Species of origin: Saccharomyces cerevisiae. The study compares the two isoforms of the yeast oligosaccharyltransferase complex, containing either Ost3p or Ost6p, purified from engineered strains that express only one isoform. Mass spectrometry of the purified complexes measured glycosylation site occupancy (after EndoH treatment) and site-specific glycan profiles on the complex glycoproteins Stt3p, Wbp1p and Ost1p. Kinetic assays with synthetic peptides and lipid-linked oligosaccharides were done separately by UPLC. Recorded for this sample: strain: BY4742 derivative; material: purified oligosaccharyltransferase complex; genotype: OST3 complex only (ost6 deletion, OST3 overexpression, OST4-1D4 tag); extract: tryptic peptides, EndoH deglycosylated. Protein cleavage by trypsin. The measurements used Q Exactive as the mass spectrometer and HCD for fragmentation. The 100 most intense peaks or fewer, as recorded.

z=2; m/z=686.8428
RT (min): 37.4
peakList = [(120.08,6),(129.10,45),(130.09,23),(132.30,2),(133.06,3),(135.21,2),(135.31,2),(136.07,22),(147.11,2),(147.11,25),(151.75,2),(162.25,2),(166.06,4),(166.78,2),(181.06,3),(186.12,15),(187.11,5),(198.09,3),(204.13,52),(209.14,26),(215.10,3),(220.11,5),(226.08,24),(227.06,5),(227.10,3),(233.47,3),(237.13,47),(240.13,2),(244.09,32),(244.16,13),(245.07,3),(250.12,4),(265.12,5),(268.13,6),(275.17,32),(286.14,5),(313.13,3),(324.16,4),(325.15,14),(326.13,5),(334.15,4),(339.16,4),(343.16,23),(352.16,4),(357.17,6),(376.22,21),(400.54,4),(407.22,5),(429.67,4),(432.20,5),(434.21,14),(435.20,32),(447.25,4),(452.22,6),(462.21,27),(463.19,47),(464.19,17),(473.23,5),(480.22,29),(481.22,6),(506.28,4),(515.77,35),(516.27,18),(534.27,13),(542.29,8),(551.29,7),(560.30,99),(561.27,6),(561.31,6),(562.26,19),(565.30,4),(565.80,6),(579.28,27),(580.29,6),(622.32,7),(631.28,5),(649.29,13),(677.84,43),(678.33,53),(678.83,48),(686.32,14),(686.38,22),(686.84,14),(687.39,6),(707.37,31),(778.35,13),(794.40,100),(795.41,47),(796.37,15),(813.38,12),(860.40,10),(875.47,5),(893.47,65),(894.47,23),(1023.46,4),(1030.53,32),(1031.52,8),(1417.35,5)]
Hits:
1) QDVHVSFPSTAGK	0.90
Modified residues: none; Formula: C60H93N17O20; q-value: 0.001; Protein: Dolichyl-diphosphooligosaccharide--protein glycosyltransferase subunit SWP1 (SWP1, Q02795); Protein's organism: Saccharomyces cerevisiae; Specificity: one end was not made by the enzyme
Annotated peaks: 147.11 -> y1, 204.13 -> y2, 275.17 -> y3, 376.22 -> y4, 560.30 -> y6, 707.37 -> y7, 794.40 -> y8, 893.47 -> y9, 1030.53 -> y10, 515.77 -> y10^2, 565.30 -> y11^2, 244.09 -> b2, 343.16 -> b3, 480.22 -> b4, 579.28 -> b5, 813.38 -> b7, 129.10 -> y1-18, 130.09 -> y1-17, 186.12 -> y2-18, 187.11 -> y2-17, 542.29 -> y6-18, 226.08 -> b2-18, 227.06 -> b2-17, 325.15 -> b3-18, 326.13 -> b3-17, 462.21 -> b4-18, 463.19 -> b4-17, 561.27 -> b5-18, 562.26 -> b5-17, 649.29 -> b6-17, 452.22 -> a4, 551.29 -> a5, 677.84 -> precursor-18^2, 678.33 -> precursor-17^2, 686.84 -> precursor^2, 209.14 -> internal-VH-28, 215.10 -> internal-DV, 237.13 -> internal-VH, 268.13 -> internal-PST-18, 286.14 -> internal-PST, 324.16 -> internal-HVS, 352.16 -> internal-DVH, 357.17 -> internal-PSTA, 120.08 -> Imm-F, 464.19 -> b4-17 isotope, 481.22 -> b4 isotope, 516.27 -> y10^2 isotope, 561.31 -> y6 isotope, 565.80 -> y11^2 isotope, 580.29 -> b5 isotope, 678.83 -> precursor-17^2 isotope, 795.41 -> y8 isotope, 894.47 -> y9 isotope, 1031.52 -> y10 isotope